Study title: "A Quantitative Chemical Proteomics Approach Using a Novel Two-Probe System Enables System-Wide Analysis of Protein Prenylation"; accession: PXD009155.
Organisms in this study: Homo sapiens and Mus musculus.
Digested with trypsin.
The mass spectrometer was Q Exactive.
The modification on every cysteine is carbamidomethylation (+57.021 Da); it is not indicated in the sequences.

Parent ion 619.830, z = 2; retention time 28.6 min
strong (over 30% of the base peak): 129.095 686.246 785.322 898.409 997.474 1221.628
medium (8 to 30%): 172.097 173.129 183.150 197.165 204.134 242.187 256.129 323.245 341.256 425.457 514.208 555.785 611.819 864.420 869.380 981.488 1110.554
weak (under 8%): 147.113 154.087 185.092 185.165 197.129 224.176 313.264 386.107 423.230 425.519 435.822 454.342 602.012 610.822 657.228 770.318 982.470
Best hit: KLVIVGDGACGK with a sodium ion in place of a proton (+21.982 Da) (unlocalised)
Posterior probability: 90%
Alternatives: none close
Fragment ions: y10 (997.474); y9 (898.409); y8 (785.322); y7 (686.246); y11 (1110.554); b3 (341.256); b3-H2O (323.245); b2 (242.187); y2 (204.134); y11++ (555.785); p-H2O++ (610.822); b2-H2O (224.176); y1 (147.113); a3 (313.264); b4 (454.342)